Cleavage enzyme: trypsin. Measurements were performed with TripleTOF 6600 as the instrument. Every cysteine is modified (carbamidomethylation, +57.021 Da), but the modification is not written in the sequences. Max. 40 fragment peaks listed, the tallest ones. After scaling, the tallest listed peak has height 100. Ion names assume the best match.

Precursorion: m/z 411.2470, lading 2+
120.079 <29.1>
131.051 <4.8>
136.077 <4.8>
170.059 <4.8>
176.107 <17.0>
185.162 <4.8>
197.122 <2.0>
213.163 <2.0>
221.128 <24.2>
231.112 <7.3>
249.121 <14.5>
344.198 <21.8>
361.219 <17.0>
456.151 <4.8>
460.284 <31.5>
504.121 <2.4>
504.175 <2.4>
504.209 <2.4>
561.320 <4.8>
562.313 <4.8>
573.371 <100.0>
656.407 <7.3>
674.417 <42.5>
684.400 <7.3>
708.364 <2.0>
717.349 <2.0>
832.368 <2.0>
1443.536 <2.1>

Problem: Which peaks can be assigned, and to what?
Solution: {"361.219": "y3 +SVR", "460.284": "y4 +V", "573.371": "y5 +L", "674.417": "y6 +T", "249.121": "b2 +FT", "656.407": "y6-H2O", "231.112": "b2-H2O", "344.198": "b3-H2O", "221.128": "a2", "120.079": "imm. F"}

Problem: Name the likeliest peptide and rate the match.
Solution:
1. FTLVSVR, 99%

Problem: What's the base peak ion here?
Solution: That's y5 at m/z 573.371, in other words the last 5 residues (LVSVR), charge 1+.

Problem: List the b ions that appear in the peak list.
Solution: b2.

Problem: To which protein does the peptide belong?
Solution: Probable plastid-lipid-associated protein 10, chloroplastic (LOC101513418, A0A1S2YNN1), residues 178 to 184.